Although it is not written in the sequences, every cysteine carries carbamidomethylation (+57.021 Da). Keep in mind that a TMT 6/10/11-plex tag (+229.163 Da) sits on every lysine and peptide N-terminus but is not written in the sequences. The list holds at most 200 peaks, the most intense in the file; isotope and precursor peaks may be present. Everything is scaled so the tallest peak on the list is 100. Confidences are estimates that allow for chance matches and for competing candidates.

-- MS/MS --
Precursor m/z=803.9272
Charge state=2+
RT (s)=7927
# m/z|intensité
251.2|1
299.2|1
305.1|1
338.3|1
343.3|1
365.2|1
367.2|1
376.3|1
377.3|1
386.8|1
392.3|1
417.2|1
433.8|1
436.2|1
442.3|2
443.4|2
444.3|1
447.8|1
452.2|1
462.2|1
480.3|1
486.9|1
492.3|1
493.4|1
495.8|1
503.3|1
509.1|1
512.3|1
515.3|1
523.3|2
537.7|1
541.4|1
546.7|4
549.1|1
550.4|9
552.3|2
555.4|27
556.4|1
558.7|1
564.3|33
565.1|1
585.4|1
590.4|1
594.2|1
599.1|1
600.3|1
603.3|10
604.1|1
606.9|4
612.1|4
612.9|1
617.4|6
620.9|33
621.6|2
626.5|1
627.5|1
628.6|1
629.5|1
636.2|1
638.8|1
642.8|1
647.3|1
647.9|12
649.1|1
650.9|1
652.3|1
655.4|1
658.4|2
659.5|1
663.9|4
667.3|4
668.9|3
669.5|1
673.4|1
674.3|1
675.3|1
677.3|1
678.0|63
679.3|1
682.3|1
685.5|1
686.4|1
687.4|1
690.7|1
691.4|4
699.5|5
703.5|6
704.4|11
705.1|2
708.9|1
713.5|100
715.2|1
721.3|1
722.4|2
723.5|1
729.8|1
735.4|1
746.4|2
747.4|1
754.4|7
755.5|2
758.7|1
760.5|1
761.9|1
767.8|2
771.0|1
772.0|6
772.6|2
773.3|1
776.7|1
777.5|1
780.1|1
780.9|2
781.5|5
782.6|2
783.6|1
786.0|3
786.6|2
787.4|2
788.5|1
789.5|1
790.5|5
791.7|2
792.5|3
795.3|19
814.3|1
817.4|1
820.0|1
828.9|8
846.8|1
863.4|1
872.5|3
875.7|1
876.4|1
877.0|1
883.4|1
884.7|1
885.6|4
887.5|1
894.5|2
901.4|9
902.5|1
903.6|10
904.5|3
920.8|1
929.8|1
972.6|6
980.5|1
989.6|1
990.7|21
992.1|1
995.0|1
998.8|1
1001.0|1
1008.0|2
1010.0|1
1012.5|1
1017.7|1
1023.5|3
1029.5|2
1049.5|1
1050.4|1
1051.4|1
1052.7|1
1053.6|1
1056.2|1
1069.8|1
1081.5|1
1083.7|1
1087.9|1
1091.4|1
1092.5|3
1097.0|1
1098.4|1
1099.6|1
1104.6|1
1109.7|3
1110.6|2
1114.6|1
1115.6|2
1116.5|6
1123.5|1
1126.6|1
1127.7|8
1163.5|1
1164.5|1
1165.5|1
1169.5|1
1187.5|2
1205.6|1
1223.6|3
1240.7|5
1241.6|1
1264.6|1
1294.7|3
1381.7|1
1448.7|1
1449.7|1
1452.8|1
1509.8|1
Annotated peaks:
617.4 → y5
704.4 → y6 +S
703.5 → b4
790.5 → b5 +S
903.6 → b6 +L
990.7 → b7 +S
1127.7 → b8 +H
564.3 → b8^2
1240.7 → b9 +I
620.9 → b9^2
678.0 → b10^2 +N
713.5 → b11^2 +A
885.6 → b6-H2O
972.6 → b7-H2O
1109.7 → b8-H2O
555.4 → b8-H2O^2
791.7 → b5 13C
1110.6 → b8-H2O 13C
1241.6 → b9 13C
Proposed sequence: LCSISLSHINAY
Assignment confidence: high
Mods: only the fixed ones | Chemical formula: C68[13C]4H116N17[15N]O21S | Calculated mass: 1605.8388 Da | Cleavages seen: 8 of 11 | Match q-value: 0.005 | Protein's organism: Homo sapiens | Specificity: one end was not made by the enzyme | Residues the ladder does not order: L1-I4

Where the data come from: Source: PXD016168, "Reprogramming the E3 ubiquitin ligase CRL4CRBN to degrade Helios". Species sampled: Homo sapiens. The sample: run type: fraction series; strain: Jurkat; material: cells; health: T-cell acute lymphoblastic leukemia cell line; time: 4 hours; tmt channels: vehicle (DMSO) x3, ALV1 1 µM, ALV2 1 µM; fraction: 10. For digestion, trypsin was used. The fragmentation method was CID, and the measurements were made on Orbitrap Fusion Lumos. Expect fragment mass errors of up to 0.5 m/z.